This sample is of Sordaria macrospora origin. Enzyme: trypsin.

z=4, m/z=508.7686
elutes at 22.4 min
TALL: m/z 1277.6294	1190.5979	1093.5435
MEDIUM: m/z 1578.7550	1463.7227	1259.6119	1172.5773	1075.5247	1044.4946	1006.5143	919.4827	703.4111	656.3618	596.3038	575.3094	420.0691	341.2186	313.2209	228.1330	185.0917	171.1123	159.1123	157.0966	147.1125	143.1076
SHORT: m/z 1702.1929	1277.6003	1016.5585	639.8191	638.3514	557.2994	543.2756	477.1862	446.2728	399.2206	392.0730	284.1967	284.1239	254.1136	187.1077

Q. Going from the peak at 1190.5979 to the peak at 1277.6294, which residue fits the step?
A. Peak-to-peak difference 87.0315; matches serine (S), residue mass 87.0320.

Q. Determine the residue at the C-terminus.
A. Lysine (K)

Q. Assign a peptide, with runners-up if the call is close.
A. AVGLIDSVSPSSSEKENGKK, very strong, 99%

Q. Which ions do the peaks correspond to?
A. [(1190.5979, "y11"), (1277.6294, "y12"), (1093.5435, "y10"), (1006.5143, "y9"), (171.1123, "b2"), (1578.7550, "y15"), (1463.7227, "y14"), (1259.6119, "y12-H2O"), (185.0917, "internal SP"), (157.0966, "internal VG"), (147.1125, "y1"), (341.2186, "b4"), (228.1330, "b3"), (919.4827, "y8"), (313.2209, "a4"), (1075.5247, "y10-H2O"), (703.4111, "y6"), (159.1123, "internal SV-CO"), (1172.5773, "y11-H2O"), (656.3618, "b7"), (575.3094, "y5"), (446.2728, "y4"), (638.3514, "b7-H2O"), (399.2206, "internal GLID"), (284.1967, "internal GLI"), (557.2994, "y5-H2O"), (187.1077, "internal SV")]

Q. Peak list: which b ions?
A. b2, b3, b4 and b7.

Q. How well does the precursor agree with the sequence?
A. m/z calculated: 508.7694. Resulting error: -1.5 ppm.

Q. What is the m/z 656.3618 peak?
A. The peak at m/z 656.3618 is assigned to b7, which represents the first 7 residues (AVGLIDS), charge 1+.

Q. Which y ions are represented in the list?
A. y1, y4, y5, y6, y8, y9, y10, y11, y12, y14 and y15.